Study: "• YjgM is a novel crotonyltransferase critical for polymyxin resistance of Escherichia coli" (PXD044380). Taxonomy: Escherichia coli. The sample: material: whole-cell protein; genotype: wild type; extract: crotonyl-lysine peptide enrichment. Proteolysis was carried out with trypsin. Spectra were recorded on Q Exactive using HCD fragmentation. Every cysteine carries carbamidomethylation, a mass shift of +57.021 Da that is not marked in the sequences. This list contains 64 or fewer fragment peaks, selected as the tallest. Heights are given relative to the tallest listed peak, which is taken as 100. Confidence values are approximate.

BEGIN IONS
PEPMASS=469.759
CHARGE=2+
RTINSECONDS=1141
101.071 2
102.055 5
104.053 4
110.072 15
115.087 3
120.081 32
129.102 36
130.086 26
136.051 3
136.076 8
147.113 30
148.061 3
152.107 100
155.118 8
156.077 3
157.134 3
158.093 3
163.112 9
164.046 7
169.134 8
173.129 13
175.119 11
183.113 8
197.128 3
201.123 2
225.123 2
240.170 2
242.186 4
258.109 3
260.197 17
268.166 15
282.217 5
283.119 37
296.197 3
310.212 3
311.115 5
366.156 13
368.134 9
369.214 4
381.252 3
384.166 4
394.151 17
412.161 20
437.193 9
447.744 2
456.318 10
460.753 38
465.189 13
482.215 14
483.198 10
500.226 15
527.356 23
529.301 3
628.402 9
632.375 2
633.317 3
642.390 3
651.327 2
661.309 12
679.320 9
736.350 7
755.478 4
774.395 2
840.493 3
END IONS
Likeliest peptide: TM[+15.9949]YAK[+68.0262]LK (confidence 0.90)
Intensity explained: 30% | Backbone bonds with an ion: 4 of 6 | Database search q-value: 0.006 | From protein: Spermidine/putrescine-binding periplasmic protein (potD, P0AFK9) | Residues: 64-70 | Organism: Escherichia coli | Order not fixed by the main ion series: T1-Y3
Explained peaks: 104.05 (imm(M)) | 129.10 (y1-H2O) | 130.09 (y1-NH3) | 136.08 (imm(Y)) | 147.11 (y1) | 242.19 (y2-H2O) | 260.20 (y2) | 381.25 (internal AK[+68.0262]L) | 456.32 (y3) | 460.75 (precursor-H2O(2+)) | 527.36 (y4) | 661.31 (b5-H2O)